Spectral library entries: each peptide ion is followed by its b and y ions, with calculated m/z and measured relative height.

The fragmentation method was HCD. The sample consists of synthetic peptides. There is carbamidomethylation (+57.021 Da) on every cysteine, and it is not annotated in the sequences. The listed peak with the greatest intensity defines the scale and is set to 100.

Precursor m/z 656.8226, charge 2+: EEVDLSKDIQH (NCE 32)
156.08 ... 100% <y1+>, 259.09 ... 64% <b2+>, 284.14 ... 14% <y2+>, 358.16 ... 6% <b3+>, 364.19 ... 4% <y6++>
397.22 ... 11% <y3+>, 420.73 ... 9% <y7++>, 473.19 ... 13% <b4+>, 478.25 ... 13% <y8++>, 512.25 ... 20% <y4+>
527.78 ... 29% <y9++>, 592.30 ... 9% <y10++>, 640.34 ... 20% <y5+>, 727.37 ... 52% <y6+>, 801.40 ... 5% <b7+>
840.46 ... 20% <y7+>, 916.43 ... 14% <b8+>, 955.48 ... 44% <y8+>, 1029.51 ... 11% <b9+>, 1054.55 ... 22% <y9+>
1157.57 ... 10% <b10+>

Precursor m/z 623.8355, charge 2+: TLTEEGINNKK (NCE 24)
215.14 ... 43% <b2+>, 316.19 ... 14% <b3+>, 503.29 ... 7% <y4+>, 516.77 ... 100% <y9++>, 573.31 ... 14% <y10++>
673.40 ... 36% <y6+>, 802.44 ... 29% <y7+>, 931.48 ... 21% <y8+>, 1032.53 ... 79% <y9+>

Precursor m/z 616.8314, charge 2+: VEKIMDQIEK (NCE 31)
147.11 ... 17% <y1+>, 229.12 ... 23% <b2+>, 276.16 ... 16% <y2+>, 357.21 ... 11% <b3+>, 389.24 ... 9% <y3+>
422.72 ... 2% <b7++>, 470.30 ... 27% <b4+>, 502.78 ... 92% <y8++>, 517.30 ... 25% <y4+>, 567.30 ... 23% <y9++>
632.33 ... 22% <y5+>, 716.36 ... 11% <b6+>, 763.37 ... 94% <y6+>, 844.42 ... 7% <b7+>, 876.45 ... 100% <y7+>
957.51 ... 6% <b8+>, 1004.54 ... 59% <y8+>, 1086.55 ... 5% <b9+>, 1133.59 ... 8% <y9+>

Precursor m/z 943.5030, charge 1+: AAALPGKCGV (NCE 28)
214.12 ... 6% <b3+>, 327.20 ... 3% <b4+>, 335.14 ... 2% <y3+>, 424.26 ... 2% <b5+>, 463.23 ... 4% <y4+>
520.25 ... 2% <y5+>, 609.37 ... 2% <b7+>, 617.31 ... 100% <y6+>, 730.39 ... 11% <y7+>, 769.40 ... 10% <b8+>
801.43 ... 4% <y8+>, 826.42 ... 4% <b9+>

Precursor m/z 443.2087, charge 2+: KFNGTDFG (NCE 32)
223.11 ... 24% <y2+>, 276.17 ... 6% <b2+>, 390.21 ... 6% <b3+>, 447.24 ... 3% <b4+>, 548.28 ... 7% <b5+>
663.31 ... 100% <b6+>

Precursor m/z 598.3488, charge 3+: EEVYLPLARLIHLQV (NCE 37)
118.09 ... 5% <y1+>, 246.14 ... 42% <y2+>, 259.09 ... 100% <b2+>, 358.16 ... 11% <b3+>, 359.23 ... 16% <y3+>
475.30 ... 1% <y8++>, 496.29 ... 28% <y4+>, 531.84 ... 4% <y9++>, 580.37 ... 91% <y10++>, 609.37 ... 2% <y5+>
636.91 ... 22% <y11++>, 718.44 ... 9% <y12++>, 767.98 ... 2% <y13++>, 878.56 ... 4% <y7+>, 949.59 ... 10% <y8+>
1062.68 ... 9% <y9+>, 1159.73 ... 67% <y10+>, 1272.82 ... 5% <y11+>

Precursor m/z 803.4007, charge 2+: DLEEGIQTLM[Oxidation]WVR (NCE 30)
175.12 ... 31% <y1+>, 229.12 ... 55% <b2+>, 274.19 ... 18% <y2+>, 358.16 ... 34% <b3+>, 460.27 ... 30% <y3+>
475.25 ... 3% <y7++>, 487.20 ... 11% <b4+>, 544.22 ... 34% <b5+>, 607.30 ... 31% <y4+>, 624.82 ... 1% <y10++>
657.31 ... 11% <b6+>, 689.35 ... 2% <y11++>, 720.39 ... 26% <y5+>, 785.37 ... 3% <b7+>, 821.43 ... 57% <y6+>
949.49 ... 100% <y7+>, 1062.58 ... 17% <y8+>, 1119.60 ... 60% <y9+>, 1248.64 ... 28% <y10+>, 1377.68 ... 8% <y11+>

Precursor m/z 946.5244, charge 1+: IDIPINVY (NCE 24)
342.20 ... 4% <b3+>, 395.19 ... 3% <y3+>, 439.26 ... 12% <b4+>, 552.34 ... 13% <b5+>, 605.33 ... 100% <y5+>
666.38 ... 14% <b6+>, 718.41 ... 10% <y6+>, 765.45 ... 65% <b7+>

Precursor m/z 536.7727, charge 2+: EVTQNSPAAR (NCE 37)
175.12 ... 51% <y1+>, 229.12 ... 15% <b2+>, 246.16 ... 11% <y2+>, 317.19 ... 11% <y3+>, 414.25 ... 53% <y4+>
501.28 ... 53% <y5+>, 615.32 ... 100% <y6+>, 743.38 ... 38% <y7+>, 844.43 ... 76% <y8+>

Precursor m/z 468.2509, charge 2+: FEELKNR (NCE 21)
175.12 ... 7% <y1+>, 277.12 ... 74% <b2+>, 289.16 ... 10% <y2+>, 330.20 ... 52% <y5++>, 394.72 ... 41% <y6++>
406.16 ... 31% <b3+>, 417.26 ... 31% <y3+>, 519.24 ... 12% <b4+>, 530.34 ... 44% <y4+>, 659.38 ... 100% <y5+>
788.43 ... 12% <y6+>